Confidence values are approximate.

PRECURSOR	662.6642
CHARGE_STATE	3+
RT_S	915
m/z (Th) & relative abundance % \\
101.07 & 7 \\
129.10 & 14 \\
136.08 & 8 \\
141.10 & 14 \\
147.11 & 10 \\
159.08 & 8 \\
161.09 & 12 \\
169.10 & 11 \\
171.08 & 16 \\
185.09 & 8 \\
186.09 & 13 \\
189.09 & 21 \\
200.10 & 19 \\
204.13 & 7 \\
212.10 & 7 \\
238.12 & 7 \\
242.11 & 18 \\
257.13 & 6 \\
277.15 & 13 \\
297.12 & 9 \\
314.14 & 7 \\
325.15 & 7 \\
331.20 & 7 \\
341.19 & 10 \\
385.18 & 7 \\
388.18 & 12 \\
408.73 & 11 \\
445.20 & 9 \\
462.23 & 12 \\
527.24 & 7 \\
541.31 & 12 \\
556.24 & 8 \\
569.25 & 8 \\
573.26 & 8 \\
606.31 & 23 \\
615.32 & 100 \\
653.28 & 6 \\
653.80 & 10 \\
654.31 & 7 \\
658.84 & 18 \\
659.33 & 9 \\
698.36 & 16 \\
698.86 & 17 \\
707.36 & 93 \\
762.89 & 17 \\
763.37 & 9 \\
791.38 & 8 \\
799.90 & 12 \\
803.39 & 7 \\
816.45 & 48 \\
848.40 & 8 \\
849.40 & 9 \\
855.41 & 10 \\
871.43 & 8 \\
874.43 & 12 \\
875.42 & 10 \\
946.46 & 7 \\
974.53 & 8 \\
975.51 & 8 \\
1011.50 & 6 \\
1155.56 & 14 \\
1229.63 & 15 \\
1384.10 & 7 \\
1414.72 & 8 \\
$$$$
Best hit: TSAQGQPSPGTSAPGHALHGK, probability 99%
Mods: none
Theoretical neutral mass: 1984.9715 Da
Precursor error: -0.4 ppm
Bond coverage: 11 of 20
Residues whose order the peaks leave open: T1-S2, A3-Q4, P9-T11, S12-A13, P14-L18
Ion assignments:
147.11	y1
204.13	y2
341.19	y3
816.45	y8
408.73	y8^2
974.53	y10
1229.63	y13
615.32	y13^2
658.84	y14^2
707.36	y15^2
799.90	y17^2
189.09	b2
388.18	b4
445.20	b5
573.26	b6
129.10	y1-H2O
606.31	y13-H2O^2
698.36	y15-H2O^2
762.89	y16-NH3^2
791.38	y17-NH3^2
855.41	y18-NH3^2
171.08	b2-H2O
242.11	b3-H2O
556.24	b6-NH3
653.28	b7-NH3
161.09	a2
141.10	internal AP-CO
159.08	internal SA
169.10	internal AP
185.09	internal PS
186.09	internal QG
200.10	internal AQ
257.13	internal AQG
385.18	internal AQGQ
527.24	internal PSPGTS
101.07	imm(Q)
698.86	y15-H2O^2+i

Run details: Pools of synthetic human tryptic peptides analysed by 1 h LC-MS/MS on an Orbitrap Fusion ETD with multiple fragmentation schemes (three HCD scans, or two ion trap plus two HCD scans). The sample: run type: standard. Peptide fragmentation: HCD. The sample consists of synthetic peptides.